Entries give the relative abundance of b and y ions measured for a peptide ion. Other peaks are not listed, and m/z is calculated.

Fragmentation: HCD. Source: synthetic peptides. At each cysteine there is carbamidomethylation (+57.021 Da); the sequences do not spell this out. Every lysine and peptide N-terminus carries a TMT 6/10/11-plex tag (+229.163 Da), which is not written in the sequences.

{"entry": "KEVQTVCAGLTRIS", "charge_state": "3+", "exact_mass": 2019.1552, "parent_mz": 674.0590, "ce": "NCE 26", "peakList": [
  {"peak_mz": 219.13, "relInt": 5, "assignment": "y_2"},
  {"peak_mz": 294.22, "relInt": 10, "assignment": "b_1^2+"},
  {"peak_mz": 358.74, "relInt": 45, "assignment": "b_2^2+"},
  {"peak_mz": 408.27, "relInt": 50, "assignment": "b_3^2+"},
  {"peak_mz": 439.23, "relInt": 10, "assignment": "y_8^2+"},
  {"peak_mz": 472.30, "relInt": 80, "assignment": "b_4^2+"},
  {"peak_mz": 476.28, "relInt": 10, "assignment": "y_4"},
  {"peak_mz": 522.83, "relInt": 85, "assignment": "b_5^2+"},
  {"peak_mz": 572.36, "relInt": 100, "assignment": "b_6^2+"},
  {"peak_mz": 587.43, "relInt": 5, "assignment": "b_1"},
  {"peak_mz": 589.37, "relInt": 5, "assignment": "y_5"},
  {"peak_mz": 646.39, "relInt": 45, "assignment": "y_6"},
  {"peak_mz": 652.38, "relInt": 80, "assignment": "b_7^2+"},
  {"peak_mz": 687.89, "relInt": 40, "assignment": "b_8^2+"},
  {"peak_mz": 716.41, "relInt": 35, "assignment": "b_9^2+"},
  {"peak_mz": 717.43, "relInt": 40, "assignment": "y_7"},
  {"peak_mz": 772.95, "relInt": 20, "assignment": "b_10^2+"},
  {"peak_mz": 877.46, "relInt": 55, "assignment": "y_8"},
  {"peak_mz": 976.52, "relInt": 15, "assignment": "y_9"},
  {"peak_mz": 1077.57, "relInt": 15, "assignment": "y_10"},
  {"peak_mz": 1143.71, "relInt": 5, "assignment": "b_6"},
  {"peak_mz": 1205.63, "relInt": 10, "assignment": "y_11"},
  {"peak_mz": 1304.70, "relInt": 5, "assignment": "y_12"}
]}

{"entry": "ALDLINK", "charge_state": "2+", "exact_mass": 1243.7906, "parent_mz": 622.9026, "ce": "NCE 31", "peakList": [
  {"peak_mz": 301.21, "relInt": 32, "assignment": "b_1"},
  {"peak_mz": 376.28, "relInt": 16, "assignment": "y_1"},
  {"peak_mz": 414.29, "relInt": 23, "assignment": "b_2"},
  {"peak_mz": 490.32, "relInt": 38, "assignment": "y_2"},
  {"peak_mz": 529.32, "relInt": 100, "assignment": "b_3"},
  {"peak_mz": 603.40, "relInt": 26, "assignment": "y_3"},
  {"peak_mz": 642.40, "relInt": 30, "assignment": "b_4"},
  {"peak_mz": 716.49, "relInt": 88, "assignment": "y_4"},
  {"peak_mz": 755.49, "relInt": 27, "assignment": "b_5"},
  {"peak_mz": 831.51, "relInt": 27, "assignment": "y_5"},
  {"peak_mz": 869.53, "relInt": 10, "assignment": "b_6"},
  {"peak_mz": 944.60, "relInt": 25, "assignment": "y_6"}
]}

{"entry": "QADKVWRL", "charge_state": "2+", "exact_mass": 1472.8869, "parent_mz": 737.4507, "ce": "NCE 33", "peakList": [
  {"peak_mz": 288.20, "relInt": 6, "assignment": "y_2"},
  {"peak_mz": 358.23, "relInt": 30, "assignment": "b_1"},
  {"peak_mz": 429.27, "relInt": 11, "assignment": "b_2"},
  {"peak_mz": 451.28, "relInt": 5, "assignment": "b_4^2+"},
  {"peak_mz": 465.81, "relInt": 92, "assignment": "y_5^2+"},
  {"peak_mz": 474.28, "relInt": 9, "assignment": "y_3"},
  {"peak_mz": 500.81, "relInt": 6, "assignment": "b_5^2+"},
  {"peak_mz": 523.32, "relInt": 5, "assignment": "y_6^2+"},
  {"peak_mz": 544.29, "relInt": 100, "assignment": "b_3"},
  {"peak_mz": 573.35, "relInt": 7, "assignment": "y_4"},
  {"peak_mz": 593.85, "relInt": 10, "assignment": "b_6^2+"},
  {"peak_mz": 671.90, "relInt": 84, "assignment": "b_7^2+"},
  {"peak_mz": 901.55, "relInt": 6, "assignment": "b_4"},
  {"peak_mz": 930.61, "relInt": 70, "assignment": "y_5"},
  {"peak_mz": 1000.62, "relInt": 6, "assignment": "b_5"},
  {"peak_mz": 1045.64, "relInt": 7, "assignment": "y_6"},
  {"peak_mz": 1116.67, "relInt": 20, "assignment": "y_7"},
  {"peak_mz": 1186.70, "relInt": 4, "assignment": "b_6"}
]}

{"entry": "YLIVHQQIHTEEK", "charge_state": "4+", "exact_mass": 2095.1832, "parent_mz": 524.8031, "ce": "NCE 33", "peakList": [
  {"peak_mz": 368.21, "relInt": 8, "assignment": "y_4^2+"},
  {"peak_mz": 376.28, "relInt": 43, "assignment": "y_1"},
  {"peak_mz": 393.23, "relInt": 12, "assignment": "b_1"},
  {"peak_mz": 428.27, "relInt": 20, "assignment": "b_5^2+"},
  {"peak_mz": 460.25, "relInt": 38, "assignment": "y_9^3+"},
  {"peak_mz": 488.28, "relInt": 20, "assignment": "b_10^3+"},
  {"peak_mz": 492.30, "relInt": 25, "assignment": "b_6^2+"},
  {"peak_mz": 493.28, "relInt": 18, "assignment": "y_6^2+"},
  {"peak_mz": 505.32, "relInt": 92, "assignment": "y_2"},
  {"peak_mz": 506.32, "relInt": 92, "assignment": "b_2"},
  {"peak_mz": 531.30, "relInt": 18, "assignment": "b_11^3+"},
  {"peak_mz": 556.33, "relInt": 83, "assignment": "b_7^2+"},
  {"peak_mz": 574.31, "relInt": 10, "assignment": "b_12^3+"},
  {"peak_mz": 619.40, "relInt": 100, "assignment": "b_3"},
  {"peak_mz": 621.34, "relInt": 25, "assignment": "y_8^2+"},
  {"peak_mz": 634.36, "relInt": 58, "assignment": "y_3"},
  {"peak_mz": 681.40, "relInt": 30, "assignment": "b_9^2+"},
  {"peak_mz": 689.87, "relInt": 52, "assignment": "y_9^2+"},
  {"peak_mz": 718.47, "relInt": 80, "assignment": "b_4"},
  {"peak_mz": 735.41, "relInt": 45, "assignment": "y_4"},
  {"peak_mz": 739.40, "relInt": 10, "assignment": "y_10^2+"},
  {"peak_mz": 855.53, "relInt": 8, "assignment": "b_5"},
  {"peak_mz": 872.47, "relInt": 12, "assignment": "y_5"},
  {"peak_mz": 985.55, "relInt": 5, "assignment": "y_6"}
]}

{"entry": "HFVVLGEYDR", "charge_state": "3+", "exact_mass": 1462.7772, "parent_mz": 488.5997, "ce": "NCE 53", "peakList": [
  {"peak_mz": 175.12, "relInt": 25, "assignment": "y_1"},
  {"peak_mz": 184.12, "relInt": 6, "assignment": "b_1^2+"},
  {"peak_mz": 257.65, "relInt": 2, "assignment": "b_2^2+"},
  {"peak_mz": 290.15, "relInt": 3, "assignment": "y_2"},
  {"peak_mz": 367.23, "relInt": 100, "assignment": "b_1"},
  {"peak_mz": 453.21, "relInt": 5, "assignment": "y_3"},
  {"peak_mz": 514.30, "relInt": 28, "assignment": "b_2"},
  {"peak_mz": 613.37, "relInt": 5, "assignment": "b_3"},
  {"peak_mz": 639.27, "relInt": 6, "assignment": "y_5"},
  {"peak_mz": 752.36, "relInt": 2, "assignment": "y_6"}
]}

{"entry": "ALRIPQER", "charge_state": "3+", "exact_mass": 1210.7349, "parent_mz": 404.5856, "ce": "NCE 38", "peakList": [
  {"peak_mz": 175.12, "relInt": 78, "assignment": "y_1"},
  {"peak_mz": 265.14, "relInt": 32, "assignment": "y_4^2+"},
  {"peak_mz": 285.70, "relInt": 95, "assignment": "b_3^2+"},
  {"peak_mz": 301.21, "relInt": 43, "assignment": "b_1"},
  {"peak_mz": 304.16, "relInt": 12, "assignment": "y_2"},
  {"peak_mz": 342.24, "relInt": 21, "assignment": "b_4^2+"},
  {"peak_mz": 390.77, "relInt": 6, "assignment": "b_5^2+"},
  {"peak_mz": 399.73, "relInt": 4, "assignment": "y_6^2+"},
  {"peak_mz": 414.29, "relInt": 39, "assignment": "b_2"},
  {"peak_mz": 432.22, "relInt": 22, "assignment": "y_3"},
  {"peak_mz": 454.80, "relInt": 18, "assignment": "b_6^2+"},
  {"peak_mz": 456.27, "relInt": 10, "assignment": "y_7^2+"},
  {"peak_mz": 519.32, "relInt": 17, "assignment": "b_7^2+"},
  {"peak_mz": 529.27, "relInt": 100, "assignment": "y_4"},
  {"peak_mz": 570.39, "relInt": 2, "assignment": "b_3"},
  {"peak_mz": 642.36, "relInt": 16, "assignment": "y_5"}
]}

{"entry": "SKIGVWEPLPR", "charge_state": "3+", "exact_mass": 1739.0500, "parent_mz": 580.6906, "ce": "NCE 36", "peakList": [
  {"peak_mz": 175.12, "relInt": 20, "assignment": "y_1"},
  {"peak_mz": 241.66, "relInt": 1, "assignment": "y_4^2+"},
  {"peak_mz": 272.17, "relInt": 15, "assignment": "y_2"},
  {"peak_mz": 317.20, "relInt": 4, "assignment": "b_1"},
  {"peak_mz": 337.73, "relInt": 12, "assignment": "b_2^2+"},
  {"peak_mz": 385.26, "relInt": 1, "assignment": "y_3"},
  {"peak_mz": 394.28, "relInt": 9, "assignment": "b_3^2+"},
  {"peak_mz": 422.79, "relInt": 23, "assignment": "b_4^2+"},
  {"peak_mz": 472.32, "relInt": 38, "assignment": "b_5^2+"},
  {"peak_mz": 482.31, "relInt": 83, "assignment": "y_4"},
  {"peak_mz": 565.36, "relInt": 37, "assignment": "b_6^2+"},
  {"peak_mz": 611.35, "relInt": 7, "assignment": "y_5"},
  {"peak_mz": 629.88, "relInt": 100, "assignment": "b_7^2+"},
  {"peak_mz": 674.46, "relInt": 1, "assignment": "b_2"},
  {"peak_mz": 678.41, "relInt": 28, "assignment": "b_8^2+"},
  {"peak_mz": 712.43, "relInt": 5, "assignment": "y_10^2+"},
  {"peak_mz": 734.95, "relInt": 17, "assignment": "b_9^2+"},
  {"peak_mz": 783.48, "relInt": 6, "assignment": "b_10^2+"},
  {"peak_mz": 787.54, "relInt": 2, "assignment": "b_3"},
  {"peak_mz": 797.43, "relInt": 15, "assignment": "y_6"},
  {"peak_mz": 844.57, "relInt": 3, "assignment": "b_4"},
  {"peak_mz": 896.50, "relInt": 4, "assignment": "y_7"},
  {"peak_mz": 943.63, "relInt": 5, "assignment": "b_5"},
  {"peak_mz": 953.52, "relInt": 13, "assignment": "y_8"},
  {"peak_mz": 1066.60, "relInt": 6, "assignment": "y_9"},
  {"peak_mz": 1129.71, "relInt": 2, "assignment": "b_6"},
  {"peak_mz": 1258.76, "relInt": 3, "assignment": "b_7"},
  {"peak_mz": 1355.81, "relInt": 1, "assignment": "b_8"}
]}

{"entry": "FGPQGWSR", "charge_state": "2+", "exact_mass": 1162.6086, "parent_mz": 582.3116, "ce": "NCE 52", "peakList": [
  {"peak_mz": 175.12, "relInt": 77, "assignment": "y_1"},
  {"peak_mz": 262.15, "relInt": 18, "assignment": "y_2"},
  {"peak_mz": 377.24, "relInt": 53, "assignment": "b_1"},
  {"peak_mz": 434.26, "relInt": 100, "assignment": "b_2"},
  {"peak_mz": 448.23, "relInt": 3, "assignment": "y_3"},
  {"peak_mz": 505.25, "relInt": 9, "assignment": "y_4"},
  {"peak_mz": 531.31, "relInt": 3, "assignment": "b_3"},
  {"peak_mz": 633.31, "relInt": 1, "assignment": "y_5"},
  {"peak_mz": 659.37, "relInt": 14, "assignment": "b_4"},
  {"peak_mz": 716.39, "relInt": 8, "assignment": "b_5"},
  {"peak_mz": 730.36, "relInt": 3, "assignment": "y_6"},
  {"peak_mz": 787.38, "relInt": 4, "assignment": "y_7"}
]}